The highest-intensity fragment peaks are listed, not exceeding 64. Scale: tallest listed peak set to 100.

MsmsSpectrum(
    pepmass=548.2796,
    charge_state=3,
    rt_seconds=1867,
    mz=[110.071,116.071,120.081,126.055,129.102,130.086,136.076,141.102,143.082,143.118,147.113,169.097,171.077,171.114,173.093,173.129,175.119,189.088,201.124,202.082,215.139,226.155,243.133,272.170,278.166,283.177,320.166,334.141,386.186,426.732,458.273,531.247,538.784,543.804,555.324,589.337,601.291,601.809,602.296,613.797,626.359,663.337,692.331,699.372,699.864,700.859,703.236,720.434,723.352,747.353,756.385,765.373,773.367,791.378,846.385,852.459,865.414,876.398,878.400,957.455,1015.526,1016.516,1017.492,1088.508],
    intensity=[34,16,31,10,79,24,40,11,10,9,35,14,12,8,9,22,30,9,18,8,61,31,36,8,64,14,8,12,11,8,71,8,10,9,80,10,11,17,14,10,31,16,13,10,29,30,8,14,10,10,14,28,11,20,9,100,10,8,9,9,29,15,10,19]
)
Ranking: {"IECGPKYPEAPPSVR": "99%"}
Mods: none
Chemical formula: C73H115N19O22S
Observed mass: 1641.817 Da
Peaks accounted for: 852.459 is y8 | 555.324 is y5 | 458.273 is y4 | 278.166 is y5^2+ | 215.139 is a2 | 136.076 is immonium Y | 243.133 is b2 | 226.155 is internal PK | 626.359 is y6 | 700.859 is y13^2+ | 175.119 is y1 | 1015.526 is y9 | 765.373 is y14^2+ | 791.378 is b7 | 1088.508 is b10 | 169.097 is internal AP | 283.177 is internal GPK | 692.331 is y13-NH3^2+ | 141.102 is internal AP-CO | 773.367 is b7-H2O | 386.186 is internal CGPK | 426.732 is y8^2+

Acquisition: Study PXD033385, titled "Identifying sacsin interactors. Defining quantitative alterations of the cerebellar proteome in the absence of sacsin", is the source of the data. The study's record names Homo sapiens and Mus musculus. Sample details: strain: C57BL/6; material: cerebellum; genotype: Sacs knockout; extract: whole tissue lysate (8 M urea); method: Orbitrap Exploris 480. The protease here was trypsin. Acquired with HCD fragmentation.